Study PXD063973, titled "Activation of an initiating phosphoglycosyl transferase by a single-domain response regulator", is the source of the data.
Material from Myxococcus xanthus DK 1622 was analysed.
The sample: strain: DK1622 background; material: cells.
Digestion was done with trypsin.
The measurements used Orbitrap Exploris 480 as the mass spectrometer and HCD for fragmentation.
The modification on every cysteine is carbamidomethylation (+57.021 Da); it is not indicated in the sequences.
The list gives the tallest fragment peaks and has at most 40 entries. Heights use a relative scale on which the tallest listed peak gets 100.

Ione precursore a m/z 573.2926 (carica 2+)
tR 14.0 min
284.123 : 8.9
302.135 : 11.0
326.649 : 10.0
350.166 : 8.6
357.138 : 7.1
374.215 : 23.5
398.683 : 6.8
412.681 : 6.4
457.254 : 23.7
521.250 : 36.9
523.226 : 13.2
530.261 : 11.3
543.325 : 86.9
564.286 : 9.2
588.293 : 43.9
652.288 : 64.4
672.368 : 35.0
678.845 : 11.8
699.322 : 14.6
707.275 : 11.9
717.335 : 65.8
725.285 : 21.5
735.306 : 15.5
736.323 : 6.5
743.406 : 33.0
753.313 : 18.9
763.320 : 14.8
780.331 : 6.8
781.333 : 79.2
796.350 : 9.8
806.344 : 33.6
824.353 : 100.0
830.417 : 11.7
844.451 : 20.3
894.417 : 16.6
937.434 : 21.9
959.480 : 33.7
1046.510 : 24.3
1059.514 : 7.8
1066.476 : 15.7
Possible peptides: {"VSDTAEPSALR": 0.99}
Calculated monoisotopic mass: 1144.5724 Da
Share of listed intensity explained: 26%
Cleavages seen: 6 of 10
From protein: 3'(2'),5-bisphosphonucleoside 3'(2')-phosphohydrolase (MXAN_2369, Q1D9T4)
Measured neutral mass: 1144.571 Da
Fragment matches: 284.12 [b3-18], 302.14 [b3], 543.33 [y5], 564.29 [precursor-18(2+)], 672.37 [y6], 743.41 [y7], 844.45 [y8], 959.48 [y9], 1046.51 [y10]
Looks chimeric with: VGNHDETAIEMM(ox)QAR, charge 3, m/z 573.26; its peaks: 374.22 [y3], 521.25 [y4], 523.23 [b5], 652.29 [y5], 753.31 [b7], 781.33 [y6], 824.35 [b8], 894.42 [y7], 937.43 [b9], 1066.48 [b10]